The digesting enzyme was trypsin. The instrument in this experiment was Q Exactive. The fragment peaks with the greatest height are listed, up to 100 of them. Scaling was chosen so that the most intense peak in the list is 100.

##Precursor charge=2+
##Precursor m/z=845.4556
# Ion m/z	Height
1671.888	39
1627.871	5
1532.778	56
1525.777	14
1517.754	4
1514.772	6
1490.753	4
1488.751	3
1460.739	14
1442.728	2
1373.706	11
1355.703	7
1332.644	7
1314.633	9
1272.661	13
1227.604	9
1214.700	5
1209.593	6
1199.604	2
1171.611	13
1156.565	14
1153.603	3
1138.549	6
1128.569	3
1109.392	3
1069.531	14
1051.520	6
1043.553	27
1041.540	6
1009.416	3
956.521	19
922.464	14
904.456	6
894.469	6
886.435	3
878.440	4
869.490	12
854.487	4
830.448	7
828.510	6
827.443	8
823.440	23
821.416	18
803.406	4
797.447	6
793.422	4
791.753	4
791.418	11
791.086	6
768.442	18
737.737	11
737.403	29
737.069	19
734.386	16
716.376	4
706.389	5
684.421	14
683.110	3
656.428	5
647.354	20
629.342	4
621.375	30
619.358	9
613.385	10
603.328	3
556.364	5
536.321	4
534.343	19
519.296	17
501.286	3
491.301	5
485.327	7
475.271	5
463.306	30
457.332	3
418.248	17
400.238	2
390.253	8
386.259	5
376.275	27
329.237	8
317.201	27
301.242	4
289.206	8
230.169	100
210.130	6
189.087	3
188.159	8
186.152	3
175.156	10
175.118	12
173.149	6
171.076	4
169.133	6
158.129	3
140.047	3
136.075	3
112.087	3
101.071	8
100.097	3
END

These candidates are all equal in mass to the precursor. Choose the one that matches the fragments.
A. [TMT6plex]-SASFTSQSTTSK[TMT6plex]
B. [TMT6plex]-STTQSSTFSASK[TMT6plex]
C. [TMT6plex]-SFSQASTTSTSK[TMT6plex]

Option B. Matching the b and y ions to the spectrum gives 7 for A, 22 for B and 6 for C.

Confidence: secure, 99%
Peak identities:
101.071 → Q immonium
171.076 → internal ST-H2O
189.087 → internal ST
230.169 → whole tag
289.206 → a1
317.201 → b1
376.275 → y1
390.253 → a2
400.238 → b2-H2O
418.248 → b2
463.306 → y2
491.301 → a3
501.286 → b3-H2O
519.296 → b3
534.343 → y3
619.358 → a4
621.375 → y4
629.342 → b4-H2O
647.354 → b4
706.389 → a5
716.376 → b5-H2O
734.386 → b5
768.442 → y5
793.422 → a6
803.406 → b6-H2O
821.416 → b6
869.490 → y6
894.469 → a7
904.456 → b7-H2O
922.464 → b7
956.521 → y7
1041.540 → a8
1043.553 → y8
1051.520 → b8-H2O
1069.531 → b8
1128.569 → a9
1138.549 → b9-H2O
1153.603 → y9-H2O
1156.565 → b9
1171.611 → y9
1199.604 → a10
1209.593 → b10-H2O
1227.604 → b10
1272.661 → y10
1314.633 → b11
1355.703 → y11-H2O
1373.706 → y11